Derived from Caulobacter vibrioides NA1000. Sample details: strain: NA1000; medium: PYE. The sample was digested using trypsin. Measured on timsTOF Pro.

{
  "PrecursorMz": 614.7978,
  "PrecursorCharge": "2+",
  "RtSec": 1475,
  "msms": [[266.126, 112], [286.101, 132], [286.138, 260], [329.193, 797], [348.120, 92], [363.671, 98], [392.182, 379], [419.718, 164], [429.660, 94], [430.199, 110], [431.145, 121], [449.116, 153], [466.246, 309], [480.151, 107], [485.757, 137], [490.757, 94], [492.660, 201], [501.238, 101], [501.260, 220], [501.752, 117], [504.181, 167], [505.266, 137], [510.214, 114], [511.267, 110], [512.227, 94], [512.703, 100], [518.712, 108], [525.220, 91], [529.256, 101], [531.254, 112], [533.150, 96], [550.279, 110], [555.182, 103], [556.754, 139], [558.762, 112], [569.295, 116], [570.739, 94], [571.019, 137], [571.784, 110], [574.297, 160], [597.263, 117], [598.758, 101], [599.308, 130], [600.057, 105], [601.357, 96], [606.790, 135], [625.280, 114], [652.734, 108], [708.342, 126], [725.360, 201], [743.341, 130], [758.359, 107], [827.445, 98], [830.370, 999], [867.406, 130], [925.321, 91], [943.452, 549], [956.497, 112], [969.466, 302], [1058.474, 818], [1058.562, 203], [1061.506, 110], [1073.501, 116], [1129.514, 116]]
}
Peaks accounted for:
mz,ion
286.14,b3
556.75,y10-NH3++
597.26,y5-H2O
743.34,y6
830.37,y7
943.45,y8
1058.47,y9
1129.51,y10
Suggested sequence: VADLSQSMSYK (99%)
Modified residues: none
Calculated monoisotopic mass: 1227.5805 Da
Error: +0.4 ppm
Matched intensity: 28%
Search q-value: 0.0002
From protein: Cyclohexanone monooxygenase (CCNA_02652, A0A0H3CB53)
Residues: 360-370
Organism: Caulobacter vibrioides
Observed mass: 1227.581 Da
Order not fixed by the main ion series: Q6-K11